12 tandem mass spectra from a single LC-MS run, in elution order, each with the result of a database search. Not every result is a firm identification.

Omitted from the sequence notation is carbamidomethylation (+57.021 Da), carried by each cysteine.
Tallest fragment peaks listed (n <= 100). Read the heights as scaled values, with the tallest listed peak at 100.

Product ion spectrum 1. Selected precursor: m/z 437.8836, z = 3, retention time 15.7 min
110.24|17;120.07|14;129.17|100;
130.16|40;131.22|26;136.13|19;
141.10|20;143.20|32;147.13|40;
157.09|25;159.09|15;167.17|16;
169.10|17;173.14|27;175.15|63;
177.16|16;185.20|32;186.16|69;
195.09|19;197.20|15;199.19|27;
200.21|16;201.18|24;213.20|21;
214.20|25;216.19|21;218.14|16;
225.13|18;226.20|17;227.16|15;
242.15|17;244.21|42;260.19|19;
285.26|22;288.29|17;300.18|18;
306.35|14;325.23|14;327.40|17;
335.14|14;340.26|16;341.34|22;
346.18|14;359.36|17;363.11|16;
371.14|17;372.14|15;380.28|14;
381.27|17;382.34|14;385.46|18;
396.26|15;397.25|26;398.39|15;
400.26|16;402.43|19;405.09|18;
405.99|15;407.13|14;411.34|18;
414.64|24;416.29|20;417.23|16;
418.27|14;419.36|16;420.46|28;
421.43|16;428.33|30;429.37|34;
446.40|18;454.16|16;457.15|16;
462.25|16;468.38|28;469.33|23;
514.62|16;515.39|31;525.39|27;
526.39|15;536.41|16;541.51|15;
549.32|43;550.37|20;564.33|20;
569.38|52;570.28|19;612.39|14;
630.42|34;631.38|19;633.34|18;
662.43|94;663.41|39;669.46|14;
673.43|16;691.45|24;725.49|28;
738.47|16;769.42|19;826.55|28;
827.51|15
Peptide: no reliable match

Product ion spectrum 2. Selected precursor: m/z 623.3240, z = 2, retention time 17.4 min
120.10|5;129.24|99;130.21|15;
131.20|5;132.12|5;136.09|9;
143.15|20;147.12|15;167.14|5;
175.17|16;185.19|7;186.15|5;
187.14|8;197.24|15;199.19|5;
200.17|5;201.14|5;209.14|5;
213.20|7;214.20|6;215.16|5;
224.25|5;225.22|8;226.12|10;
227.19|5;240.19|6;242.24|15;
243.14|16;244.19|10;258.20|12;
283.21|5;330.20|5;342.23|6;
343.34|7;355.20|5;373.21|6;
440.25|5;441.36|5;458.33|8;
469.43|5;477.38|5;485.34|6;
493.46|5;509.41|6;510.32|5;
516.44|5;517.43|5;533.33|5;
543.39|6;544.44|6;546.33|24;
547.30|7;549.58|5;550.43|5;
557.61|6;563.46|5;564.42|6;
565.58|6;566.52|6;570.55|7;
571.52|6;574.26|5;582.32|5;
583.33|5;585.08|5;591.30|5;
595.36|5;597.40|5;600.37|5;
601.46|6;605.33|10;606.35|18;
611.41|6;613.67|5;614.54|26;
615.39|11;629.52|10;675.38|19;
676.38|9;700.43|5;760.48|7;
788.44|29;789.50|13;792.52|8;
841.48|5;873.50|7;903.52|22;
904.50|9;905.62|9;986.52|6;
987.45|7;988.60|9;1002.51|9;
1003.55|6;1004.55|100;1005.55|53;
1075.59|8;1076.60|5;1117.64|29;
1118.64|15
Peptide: KITDLEGANER
ID confidence: firm, 98%
Annotation: [(175.17, "y1"), (224.25, "b2-H2O"), (225.22, "b2-NH3"), (242.24, "b2"), (343.34, "b3"), (440.25, "b4-H2O"), (458.33, "b4"), (543.39, "a5"), (546.33, "y5"), (547.30, "y5 isotope"), (614.54, "precursor-H2O 2+"), (675.38, "y6"), (676.38, "y6 isotope"), (700.43, "b6"), (788.44, "y7"), (789.50, "y7 isotope"), (903.52, "y8"), (904.50, "y8 isotope"), (986.52, "y9-H2O"), (987.45, "y9-NH3"), (1004.55, "y9"), (1005.55, "y9 isotope"), (1117.64, "y10"), (1118.64, "y10 isotope")]

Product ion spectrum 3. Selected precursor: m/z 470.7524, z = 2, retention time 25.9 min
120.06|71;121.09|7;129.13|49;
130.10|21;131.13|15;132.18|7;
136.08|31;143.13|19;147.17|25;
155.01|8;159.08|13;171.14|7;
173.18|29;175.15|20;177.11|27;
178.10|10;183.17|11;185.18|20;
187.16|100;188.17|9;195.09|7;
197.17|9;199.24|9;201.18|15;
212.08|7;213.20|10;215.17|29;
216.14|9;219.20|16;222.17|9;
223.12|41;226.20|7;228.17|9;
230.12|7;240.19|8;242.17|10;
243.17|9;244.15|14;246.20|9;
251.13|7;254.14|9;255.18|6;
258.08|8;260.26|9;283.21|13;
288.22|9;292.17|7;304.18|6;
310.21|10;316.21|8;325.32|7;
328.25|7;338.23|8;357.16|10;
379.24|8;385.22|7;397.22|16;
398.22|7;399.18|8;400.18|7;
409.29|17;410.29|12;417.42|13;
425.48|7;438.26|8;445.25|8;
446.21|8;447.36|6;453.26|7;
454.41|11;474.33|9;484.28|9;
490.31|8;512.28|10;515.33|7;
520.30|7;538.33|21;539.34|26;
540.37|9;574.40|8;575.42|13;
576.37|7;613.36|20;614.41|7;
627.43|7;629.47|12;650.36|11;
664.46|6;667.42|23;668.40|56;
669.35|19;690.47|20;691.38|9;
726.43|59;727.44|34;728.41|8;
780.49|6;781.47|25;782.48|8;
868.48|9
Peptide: TILTDSYK
ID confidence: good, 95%
Annotation: [(129.13, "y1-H2O"), (136.08, "imm Y"), (147.17, "y1"), (187.16, "a2"), (197.17, "b2-H2O"), (215.17, "b2"), (292.17, "y2-H2O"), (310.21, "y2"), (328.25, "b3"), (379.24, "y3-H2O"), (397.22, "y3"), (512.28, "y4"), (613.36, "y5"), (614.41, "y5 isotope"), (726.43, "y6"), (727.44, "y6 isotope")]

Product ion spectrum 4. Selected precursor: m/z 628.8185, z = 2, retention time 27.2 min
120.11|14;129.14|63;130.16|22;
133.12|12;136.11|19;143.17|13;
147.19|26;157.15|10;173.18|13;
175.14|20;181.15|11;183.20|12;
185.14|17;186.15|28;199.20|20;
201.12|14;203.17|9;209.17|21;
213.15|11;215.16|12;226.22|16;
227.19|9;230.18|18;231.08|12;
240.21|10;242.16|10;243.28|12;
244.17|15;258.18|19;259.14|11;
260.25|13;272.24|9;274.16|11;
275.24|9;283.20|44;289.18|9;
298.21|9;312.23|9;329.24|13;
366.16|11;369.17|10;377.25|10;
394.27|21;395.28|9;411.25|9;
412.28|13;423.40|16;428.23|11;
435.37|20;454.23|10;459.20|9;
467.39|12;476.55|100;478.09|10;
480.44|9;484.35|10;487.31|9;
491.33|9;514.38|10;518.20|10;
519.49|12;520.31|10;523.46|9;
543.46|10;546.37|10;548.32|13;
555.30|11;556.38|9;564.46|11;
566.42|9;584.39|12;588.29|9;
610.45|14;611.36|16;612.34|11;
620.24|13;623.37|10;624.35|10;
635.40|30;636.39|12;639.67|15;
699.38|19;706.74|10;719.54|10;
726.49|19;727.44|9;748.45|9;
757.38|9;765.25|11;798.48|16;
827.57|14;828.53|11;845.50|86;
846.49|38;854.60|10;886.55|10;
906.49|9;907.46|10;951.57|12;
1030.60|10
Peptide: EPGQPLSLCQK
ID confidence: firm, 99%
Annotation: [(129.14, "y1-H2O"), (147.19, "y1"), (199.20, "a2"), (209.17, "b2-H2O"), (394.27, "b4-H2O"), (412.28, "b4"), (435.37, "y3"), (491.33, "b5-H2O"), (548.32, "y4"), (635.40, "y5"), (636.39, "y5 isotope"), (748.45, "y6"), (845.50, "y7"), (846.49, "y7 isotope"), (1030.60, "y9")]

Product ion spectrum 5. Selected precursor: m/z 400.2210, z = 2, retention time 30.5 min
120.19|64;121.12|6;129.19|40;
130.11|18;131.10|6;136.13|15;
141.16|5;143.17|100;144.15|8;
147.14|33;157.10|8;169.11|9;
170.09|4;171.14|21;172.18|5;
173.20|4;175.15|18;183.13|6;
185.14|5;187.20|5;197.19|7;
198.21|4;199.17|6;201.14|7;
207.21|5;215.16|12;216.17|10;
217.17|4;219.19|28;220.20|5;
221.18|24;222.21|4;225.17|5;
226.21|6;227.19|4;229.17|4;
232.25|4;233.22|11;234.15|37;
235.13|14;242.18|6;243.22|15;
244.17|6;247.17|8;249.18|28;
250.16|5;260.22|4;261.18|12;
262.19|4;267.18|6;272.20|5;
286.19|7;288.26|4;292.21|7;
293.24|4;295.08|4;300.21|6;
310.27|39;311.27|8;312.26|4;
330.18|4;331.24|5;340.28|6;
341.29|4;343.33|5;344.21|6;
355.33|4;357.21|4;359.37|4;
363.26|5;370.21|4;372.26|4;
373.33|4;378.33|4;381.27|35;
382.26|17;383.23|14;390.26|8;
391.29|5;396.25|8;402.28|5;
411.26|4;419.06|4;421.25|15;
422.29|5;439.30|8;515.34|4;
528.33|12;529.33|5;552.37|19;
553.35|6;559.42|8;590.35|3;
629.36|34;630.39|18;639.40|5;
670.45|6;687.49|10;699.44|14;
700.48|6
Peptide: AVTFFSK
ID confidence: fair, 65%
Annotation: [(120.19, "imm F"), (129.19, "y1-H2O"), (143.17, "a2"), (147.14, "y1"), (171.14, "b2"), (234.15, "y2"), (272.20, "b3"), (363.26, "y3-H2O"), (381.27, "y3"), (528.33, "y4"), (529.33, "y4 isotope"), (629.36, "y5"), (630.39, "y5 isotope")]

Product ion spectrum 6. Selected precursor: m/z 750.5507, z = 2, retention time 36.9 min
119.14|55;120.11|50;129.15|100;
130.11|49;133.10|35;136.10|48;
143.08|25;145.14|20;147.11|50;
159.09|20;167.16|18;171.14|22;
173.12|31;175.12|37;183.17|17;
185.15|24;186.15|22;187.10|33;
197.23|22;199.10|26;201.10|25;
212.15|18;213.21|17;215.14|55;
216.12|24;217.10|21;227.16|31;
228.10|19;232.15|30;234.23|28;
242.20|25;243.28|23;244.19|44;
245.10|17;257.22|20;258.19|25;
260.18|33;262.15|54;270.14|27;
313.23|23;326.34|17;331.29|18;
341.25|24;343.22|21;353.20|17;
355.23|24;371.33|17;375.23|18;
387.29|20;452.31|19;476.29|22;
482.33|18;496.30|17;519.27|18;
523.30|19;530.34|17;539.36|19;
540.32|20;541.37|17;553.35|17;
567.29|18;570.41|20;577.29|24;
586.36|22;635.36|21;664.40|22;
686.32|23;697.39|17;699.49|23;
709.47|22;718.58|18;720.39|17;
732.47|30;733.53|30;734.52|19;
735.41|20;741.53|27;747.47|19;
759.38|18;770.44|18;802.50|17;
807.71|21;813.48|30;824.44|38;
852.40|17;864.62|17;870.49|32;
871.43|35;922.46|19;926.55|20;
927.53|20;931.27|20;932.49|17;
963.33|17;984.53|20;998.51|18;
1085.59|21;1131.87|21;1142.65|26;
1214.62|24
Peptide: no reliable match

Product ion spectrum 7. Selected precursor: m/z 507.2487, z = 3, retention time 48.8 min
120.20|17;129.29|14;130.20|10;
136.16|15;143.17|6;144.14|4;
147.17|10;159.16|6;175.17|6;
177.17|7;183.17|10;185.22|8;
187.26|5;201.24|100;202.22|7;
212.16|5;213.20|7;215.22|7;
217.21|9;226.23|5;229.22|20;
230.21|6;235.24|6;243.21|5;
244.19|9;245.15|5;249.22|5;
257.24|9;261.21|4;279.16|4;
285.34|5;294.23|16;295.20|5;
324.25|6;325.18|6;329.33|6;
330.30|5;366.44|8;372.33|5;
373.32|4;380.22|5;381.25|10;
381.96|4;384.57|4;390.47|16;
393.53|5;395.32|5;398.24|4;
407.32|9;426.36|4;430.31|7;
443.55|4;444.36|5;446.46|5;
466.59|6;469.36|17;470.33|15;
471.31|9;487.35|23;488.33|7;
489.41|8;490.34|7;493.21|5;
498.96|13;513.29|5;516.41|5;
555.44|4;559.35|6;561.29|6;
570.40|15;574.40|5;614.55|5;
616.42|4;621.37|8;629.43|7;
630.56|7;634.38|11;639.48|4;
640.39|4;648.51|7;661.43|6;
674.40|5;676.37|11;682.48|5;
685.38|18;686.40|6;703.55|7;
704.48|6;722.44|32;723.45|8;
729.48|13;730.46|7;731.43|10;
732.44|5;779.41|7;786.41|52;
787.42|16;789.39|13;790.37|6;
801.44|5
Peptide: DPYHYLPFGTGPR
ID confidence: firm, 98%
Annotation: [(120.20, "imm F"), (136.16, "imm Y"), (175.17, "y1"), (213.20, "b2"), (244.19, "y5 2+"), (257.24, "b4 2+"), (329.33, "y3"), (430.31, "y4"), (469.36, "y5-H2O or y12 3+"), (487.35, "y5"), (488.33, "y5 isotope"), (513.29, "b4"), (634.38, "y6"), (676.37, "b5"), (731.43, "y7"), (732.44, "y7 isotope"), (789.39, "b6"), (790.37, "b6 isotope")]

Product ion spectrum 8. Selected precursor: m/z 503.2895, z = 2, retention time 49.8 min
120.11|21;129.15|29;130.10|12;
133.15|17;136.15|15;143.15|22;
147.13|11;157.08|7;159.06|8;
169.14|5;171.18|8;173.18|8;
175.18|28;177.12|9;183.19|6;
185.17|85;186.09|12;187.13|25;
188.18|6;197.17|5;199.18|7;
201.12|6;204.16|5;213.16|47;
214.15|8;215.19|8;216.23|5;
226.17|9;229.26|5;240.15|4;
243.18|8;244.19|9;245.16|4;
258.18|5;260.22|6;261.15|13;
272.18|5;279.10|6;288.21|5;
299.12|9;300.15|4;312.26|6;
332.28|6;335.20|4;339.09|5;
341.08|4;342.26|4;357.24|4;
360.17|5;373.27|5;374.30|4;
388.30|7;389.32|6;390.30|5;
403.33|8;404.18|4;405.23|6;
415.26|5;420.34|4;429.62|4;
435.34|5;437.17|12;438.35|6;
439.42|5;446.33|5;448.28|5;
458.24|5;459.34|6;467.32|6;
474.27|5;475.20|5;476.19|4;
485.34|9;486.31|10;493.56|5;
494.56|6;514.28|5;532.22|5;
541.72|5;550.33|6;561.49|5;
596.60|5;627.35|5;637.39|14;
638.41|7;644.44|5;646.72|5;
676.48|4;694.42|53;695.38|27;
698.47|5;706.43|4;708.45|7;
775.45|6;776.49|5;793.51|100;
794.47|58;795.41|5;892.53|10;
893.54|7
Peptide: LVVGSLFDR
ID confidence: firm, 98%
Annotation: [(120.11, "imm F"), (175.18, "y1"), (185.17, "a2"), (213.16, "b2"), (272.18, "y2-H2O"), (312.26, "b3"), (437.17, "y3"), (550.33, "y4"), (637.39, "y5"), (638.41, "y5 isotope"), (676.48, "y6-H2O"), (694.42, "y6"), (695.38, "y6 isotope"), (698.47, "b7-H2O"), (775.45, "y7-H2O"), (793.51, "y7"), (794.47, "y7 isotope"), (892.53, "y8"), (893.54, "y8 isotope")]

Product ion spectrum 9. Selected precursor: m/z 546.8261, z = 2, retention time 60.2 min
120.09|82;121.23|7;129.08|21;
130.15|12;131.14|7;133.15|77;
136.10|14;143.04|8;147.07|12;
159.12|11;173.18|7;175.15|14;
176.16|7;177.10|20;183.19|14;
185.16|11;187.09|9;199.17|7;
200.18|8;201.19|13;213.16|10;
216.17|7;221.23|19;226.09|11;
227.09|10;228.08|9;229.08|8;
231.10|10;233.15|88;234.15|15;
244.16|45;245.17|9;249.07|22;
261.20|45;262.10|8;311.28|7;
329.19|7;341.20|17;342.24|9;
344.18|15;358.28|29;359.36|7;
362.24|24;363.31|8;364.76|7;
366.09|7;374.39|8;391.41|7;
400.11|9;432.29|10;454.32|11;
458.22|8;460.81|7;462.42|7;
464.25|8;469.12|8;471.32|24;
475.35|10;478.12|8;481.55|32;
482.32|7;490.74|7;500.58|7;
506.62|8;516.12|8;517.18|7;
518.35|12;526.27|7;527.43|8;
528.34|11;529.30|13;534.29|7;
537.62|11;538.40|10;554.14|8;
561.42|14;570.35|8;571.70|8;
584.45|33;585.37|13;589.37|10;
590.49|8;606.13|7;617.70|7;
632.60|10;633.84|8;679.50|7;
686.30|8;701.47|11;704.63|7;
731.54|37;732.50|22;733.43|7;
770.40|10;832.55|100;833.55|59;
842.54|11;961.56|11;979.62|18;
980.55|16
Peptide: IFTFLLNPK
ID confidence: firm, 99%
Annotation: [(120.09, "imm F"), (147.07, "y1"), (233.15, "a2"), (244.16, "y2"), (261.20, "b2"), (341.20, "y3-NH3"), (344.18, "b3-H2O"), (358.28, "y3"), (359.36, "y3 isotope"), (362.24, "b3"), (363.31, "b3 isotope"), (454.32, "y4-NH3"), (471.32, "y4"), (584.45, "y5"), (585.37, "y5 isotope"), (731.54, "y6"), (732.50, "y6 isotope"), (832.55, "y7"), (833.55, "y7 isotope"), (961.56, "y8-H2O"), (979.62, "y8")]

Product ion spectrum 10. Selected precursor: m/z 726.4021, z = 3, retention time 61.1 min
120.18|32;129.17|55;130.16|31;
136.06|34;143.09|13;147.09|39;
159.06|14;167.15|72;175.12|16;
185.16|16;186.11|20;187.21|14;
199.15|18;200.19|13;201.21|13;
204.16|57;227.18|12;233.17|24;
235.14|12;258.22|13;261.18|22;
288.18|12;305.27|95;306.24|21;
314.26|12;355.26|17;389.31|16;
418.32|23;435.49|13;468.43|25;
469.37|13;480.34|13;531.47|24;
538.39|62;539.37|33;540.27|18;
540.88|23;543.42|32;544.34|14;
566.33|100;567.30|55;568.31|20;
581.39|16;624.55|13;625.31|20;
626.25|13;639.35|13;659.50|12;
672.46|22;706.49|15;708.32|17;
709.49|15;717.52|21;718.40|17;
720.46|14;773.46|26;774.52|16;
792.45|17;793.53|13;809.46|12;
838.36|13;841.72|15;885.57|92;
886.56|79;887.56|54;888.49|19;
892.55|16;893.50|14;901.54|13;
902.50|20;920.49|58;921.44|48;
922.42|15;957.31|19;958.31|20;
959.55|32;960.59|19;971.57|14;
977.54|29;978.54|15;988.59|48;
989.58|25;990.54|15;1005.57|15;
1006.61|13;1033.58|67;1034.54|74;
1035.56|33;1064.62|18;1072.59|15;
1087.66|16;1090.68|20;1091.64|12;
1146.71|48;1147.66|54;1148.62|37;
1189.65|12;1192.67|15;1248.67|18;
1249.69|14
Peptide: unassigned

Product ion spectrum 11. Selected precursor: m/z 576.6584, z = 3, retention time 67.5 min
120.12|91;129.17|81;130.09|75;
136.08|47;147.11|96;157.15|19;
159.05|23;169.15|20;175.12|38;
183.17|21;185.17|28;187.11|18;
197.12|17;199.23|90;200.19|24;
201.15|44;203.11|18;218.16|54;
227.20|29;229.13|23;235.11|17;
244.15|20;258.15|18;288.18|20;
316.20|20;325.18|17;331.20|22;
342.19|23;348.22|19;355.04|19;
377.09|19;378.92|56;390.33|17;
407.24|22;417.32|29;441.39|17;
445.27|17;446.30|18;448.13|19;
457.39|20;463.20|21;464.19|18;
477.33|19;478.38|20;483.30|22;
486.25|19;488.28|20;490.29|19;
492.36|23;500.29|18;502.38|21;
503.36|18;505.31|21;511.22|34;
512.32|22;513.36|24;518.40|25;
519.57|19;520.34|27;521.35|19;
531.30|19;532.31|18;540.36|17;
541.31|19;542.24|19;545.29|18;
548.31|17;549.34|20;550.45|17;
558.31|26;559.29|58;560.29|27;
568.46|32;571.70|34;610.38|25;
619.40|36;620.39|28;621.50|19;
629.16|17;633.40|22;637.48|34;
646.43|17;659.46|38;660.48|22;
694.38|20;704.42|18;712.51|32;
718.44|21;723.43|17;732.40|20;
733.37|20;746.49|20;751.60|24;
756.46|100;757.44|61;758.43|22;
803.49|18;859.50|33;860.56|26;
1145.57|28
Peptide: LIDLKEFLPSYYVK
ID confidence: firm, 99%
Annotation: [(120.12, "imm F"), (129.17, "y1-H2O"), (136.08, "imm Y"), (147.11, "y1"), (199.23, "a2"), (227.20, "b2"), (229.13, "y2-NH3"), (342.19, "b3"), (378.92, "y6 2+"), (637.48, "y10 2+"), (659.46, "y5"), (694.38, "y11 2+ or b6-H2O"), (712.51, "b6"), (751.60, "y12 2+"), (756.46, "y6"), (757.44, "y6 isotope"), (859.50, "b7"), (1145.57, "y9")]

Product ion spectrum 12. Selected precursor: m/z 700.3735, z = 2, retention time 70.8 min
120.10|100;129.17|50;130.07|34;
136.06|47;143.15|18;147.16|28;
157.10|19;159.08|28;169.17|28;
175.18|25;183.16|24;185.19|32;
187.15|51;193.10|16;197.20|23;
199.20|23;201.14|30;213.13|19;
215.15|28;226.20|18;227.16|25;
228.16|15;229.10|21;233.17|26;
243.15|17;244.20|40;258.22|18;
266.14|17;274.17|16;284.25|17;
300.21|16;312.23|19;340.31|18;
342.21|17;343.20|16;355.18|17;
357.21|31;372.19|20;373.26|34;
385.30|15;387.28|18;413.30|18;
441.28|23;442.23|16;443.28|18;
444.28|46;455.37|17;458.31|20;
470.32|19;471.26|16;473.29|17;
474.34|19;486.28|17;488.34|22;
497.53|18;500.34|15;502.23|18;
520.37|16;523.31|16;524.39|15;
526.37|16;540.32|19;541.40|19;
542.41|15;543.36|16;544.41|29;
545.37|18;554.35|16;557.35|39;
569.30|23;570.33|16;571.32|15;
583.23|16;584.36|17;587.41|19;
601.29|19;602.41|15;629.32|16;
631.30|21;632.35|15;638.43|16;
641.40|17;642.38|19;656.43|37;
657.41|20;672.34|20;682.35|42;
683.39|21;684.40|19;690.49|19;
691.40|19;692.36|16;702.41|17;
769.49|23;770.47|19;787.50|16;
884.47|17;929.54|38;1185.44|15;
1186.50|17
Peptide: (-17.03)-QYPVCLVLAPTR
ID confidence: good, 95%
Annotation: [(136.06, "imm Y"), (157.10, "y1-H2O"), (175.18, "y1"), (258.22, "y2-H2O or b2-NH3"), (355.18, "b3-NH3 or y3-H2O"), (372.19, "b3"), (373.26, "y3"), (385.30, "y7 2+"), (443.28, "a4"), (444.28, "y4"), (471.26, "b4"), (540.32, "y5-NH3"), (557.35, "y5"), (631.30, "b5"), (638.43, "y6-H2O"), (656.43, "y6"), (657.41, "y6 isotope"), (769.49, "y7"), (929.54, "y8")]

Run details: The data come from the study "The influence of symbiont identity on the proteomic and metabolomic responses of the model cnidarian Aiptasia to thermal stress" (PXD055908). The sample originates from Exaiptasia diaphana. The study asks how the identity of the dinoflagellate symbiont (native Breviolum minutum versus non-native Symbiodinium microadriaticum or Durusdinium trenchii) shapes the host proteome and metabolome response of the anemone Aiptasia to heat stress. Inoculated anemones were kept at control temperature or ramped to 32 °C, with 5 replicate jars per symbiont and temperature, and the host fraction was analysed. The sample: material: host tissue fraction (symbionts removed). Cleaved with trypsin. Instrument = Orbitrap Fusion Lumos; fragmentation = HCD. The fragment scans are low resolution (about ±0.5 m/z).